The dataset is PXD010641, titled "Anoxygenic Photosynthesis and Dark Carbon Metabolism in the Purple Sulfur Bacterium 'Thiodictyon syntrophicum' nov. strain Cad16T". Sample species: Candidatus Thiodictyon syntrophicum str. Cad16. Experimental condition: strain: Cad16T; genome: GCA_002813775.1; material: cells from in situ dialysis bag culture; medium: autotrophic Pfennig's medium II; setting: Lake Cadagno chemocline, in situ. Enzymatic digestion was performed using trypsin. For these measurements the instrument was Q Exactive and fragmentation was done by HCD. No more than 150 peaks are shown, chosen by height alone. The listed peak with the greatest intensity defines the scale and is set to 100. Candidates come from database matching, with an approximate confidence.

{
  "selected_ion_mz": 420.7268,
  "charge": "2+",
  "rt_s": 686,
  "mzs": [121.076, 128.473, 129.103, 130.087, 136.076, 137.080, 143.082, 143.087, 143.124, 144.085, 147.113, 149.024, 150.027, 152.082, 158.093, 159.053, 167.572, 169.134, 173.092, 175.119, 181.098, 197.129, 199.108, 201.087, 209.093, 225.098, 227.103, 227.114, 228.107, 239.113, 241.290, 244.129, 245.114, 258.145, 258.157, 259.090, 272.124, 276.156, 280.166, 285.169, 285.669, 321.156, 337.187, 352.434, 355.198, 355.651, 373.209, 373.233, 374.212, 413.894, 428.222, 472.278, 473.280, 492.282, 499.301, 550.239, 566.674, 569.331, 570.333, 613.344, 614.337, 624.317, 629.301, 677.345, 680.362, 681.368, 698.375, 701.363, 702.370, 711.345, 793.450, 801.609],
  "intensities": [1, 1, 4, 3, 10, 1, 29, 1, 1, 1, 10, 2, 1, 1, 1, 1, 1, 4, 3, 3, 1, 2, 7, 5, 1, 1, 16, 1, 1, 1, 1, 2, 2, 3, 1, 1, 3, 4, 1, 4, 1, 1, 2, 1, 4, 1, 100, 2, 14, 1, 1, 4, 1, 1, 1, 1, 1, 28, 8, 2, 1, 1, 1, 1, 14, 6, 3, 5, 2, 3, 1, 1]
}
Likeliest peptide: AAEPVPEK - 0.99
Modifications: none; Calculated monoisotopic mass: 839.4389 Da; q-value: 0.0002; From protein: 30S ribosomal protein S1 (THSYN_06825, A0A2K8U535); Protein positions: 391-398; Residues whose order the peaks leave open: none
Identified fragments:
mz,ion
129.10,y1-H2O
130.09,y1-NH3
143.08,b2
144.09,b2 iso1
147.11,y1
169.13,PV-CO internal
173.09,AE-CO internal
197.13,PV internal
199.11,EP-CO internal
201.09,AE internal
209.09,EP-H2O internal
227.10,EP internal
228.11,EP internal iso1
244.13,a3
258.15,y2-H2O
272.12,b3
276.16,y2
285.17,y5²⁺
285.67,y5²⁺ iso1
355.20,y3-H2O
373.21,y3
374.21,y3 iso1
472.28,y4
473.28,y4 iso1
569.33,y5
570.33,y5 iso1
680.36,y6-H2O
681.37,y6-H2O iso1
698.38,y6